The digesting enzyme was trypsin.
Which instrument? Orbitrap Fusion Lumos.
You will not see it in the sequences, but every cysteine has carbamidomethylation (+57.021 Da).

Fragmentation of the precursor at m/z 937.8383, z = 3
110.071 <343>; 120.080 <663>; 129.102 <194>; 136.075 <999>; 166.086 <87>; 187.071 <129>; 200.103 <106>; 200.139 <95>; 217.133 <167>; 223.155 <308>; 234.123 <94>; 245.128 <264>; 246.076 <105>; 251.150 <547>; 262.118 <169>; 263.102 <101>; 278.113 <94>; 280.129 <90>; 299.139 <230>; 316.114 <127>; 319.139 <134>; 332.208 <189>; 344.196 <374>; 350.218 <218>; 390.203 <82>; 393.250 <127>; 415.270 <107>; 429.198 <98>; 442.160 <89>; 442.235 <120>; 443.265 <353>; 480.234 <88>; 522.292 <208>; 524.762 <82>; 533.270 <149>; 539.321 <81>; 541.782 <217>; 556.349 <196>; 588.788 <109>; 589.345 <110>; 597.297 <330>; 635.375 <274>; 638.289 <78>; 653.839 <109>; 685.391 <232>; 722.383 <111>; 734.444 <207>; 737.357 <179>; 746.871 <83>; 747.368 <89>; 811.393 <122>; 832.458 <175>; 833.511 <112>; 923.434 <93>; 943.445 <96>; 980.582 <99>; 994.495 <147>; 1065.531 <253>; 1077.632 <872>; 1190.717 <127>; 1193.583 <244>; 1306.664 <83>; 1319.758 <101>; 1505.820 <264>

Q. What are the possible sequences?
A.
1. HLVKEDGSQAQLGEELPFVVIEFVK: 99%

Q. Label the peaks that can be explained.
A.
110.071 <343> Imm-H; 120.080 <663> Imm-F; 129.102 <194> y1-H2O; 136.075 <999> unassigned; 166.086 <87> unassigned; 187.071 <129> GE internal; 200.103 <106> QA internal; 200.139 <95> unassigned; 217.133 <167> PF-CO internal; 223.155 <308> a2; 234.123 <94> unassigned; 245.128 <264> PF internal; 246.076 <105> unassigned; 251.150 <547> b2; 262.118 <169> unassigned; 263.102 <101> unassigned; 278.113 <94> unassigned; 280.129 <90> unassigned; 299.139 <230> unassigned; 316.114 <127> GEE internal; 319.139 <134> unassigned; 332.208 <189> b3-H2O; 344.196 <374> PFV internal; 350.218 <218> b3; 390.203 <82> b7^2; 393.250 <127> y3; 415.270 <107> unassigned; 429.198 <98> LGEE internal; 442.160 <89> unassigned; 442.235 <120> unassigned; 443.265 <353> PFVV internal; 480.234 <88> unassigned; 522.292 <208> y4; 524.762 <82> unassigned; 533.270 <149> b10^2; 539.321 <81> y9^2; 541.782 <217> unassigned; 556.349 <196> PFVVI internal; 588.788 <109> b11-NH3^2; 589.345 <110> b5-H2O; 597.297 <330> b11^2; 635.375 <274> y5; 638.289 <78> unassigned; 653.839 <109> b12^2; 685.391 <232> PFVVIE internal; 722.383 <111> b6; 734.444 <207> y6; 737.357 <179> unassigned; 746.871 <83> b14^2; 747.368 <89> b14^2+i; 811.393 <122> b15^2; 832.458 <175> unassigned; 833.511 <112> y7; 923.434 <93> unassigned; 943.445 <96> unassigned; 980.582 <99> y8; 994.495 <147> b9; 1065.531 <253> b10; 1077.632 <872> y9; 1190.717 <127> y10; 1193.583 <244> b11; 1306.664 <83> b12; 1319.758 <101> y11; 1505.820 <264> y13

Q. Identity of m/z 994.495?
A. m/z 994.495 is labelled b9, which refers to the first 9 residues (HLVKEDGSQ), charge 1+.

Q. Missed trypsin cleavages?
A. The enzyme failed to cut after K4, giving a count of 1.